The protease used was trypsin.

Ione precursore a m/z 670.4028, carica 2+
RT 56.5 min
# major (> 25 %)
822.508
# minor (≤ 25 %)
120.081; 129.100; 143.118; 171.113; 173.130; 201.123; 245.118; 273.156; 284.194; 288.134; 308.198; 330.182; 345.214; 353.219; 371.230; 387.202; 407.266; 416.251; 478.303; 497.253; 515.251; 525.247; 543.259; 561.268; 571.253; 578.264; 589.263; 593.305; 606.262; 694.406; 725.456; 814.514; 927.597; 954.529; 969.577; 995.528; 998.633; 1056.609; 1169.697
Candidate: AVLSFPPLVAPTK
Match confidence: very strong, 99%
Theoretical neutral mass: 1338.7911 Da; Mass error: -0.1 ppm; Backbone bonds with an ion: 7 of 12; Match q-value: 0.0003; Order not fixed by the main ion series: A1-V2, P7-V9, P11-K13
Fragment assignments:
120.081 → imm F
143.118 → a2
171.113 → b2
173.130 → LS-28 internal
201.123 → LS internal
284.194 → b3
308.198 → PPL internal
345.214 → y3
353.219 → b4-18
371.230 → b4
407.266 → PPLV internal
416.251 → y4
478.303 → PPLVA internal
725.456 → y7
822.508 → y8
969.577 → y9
1056.609 → y10
1169.697 → y11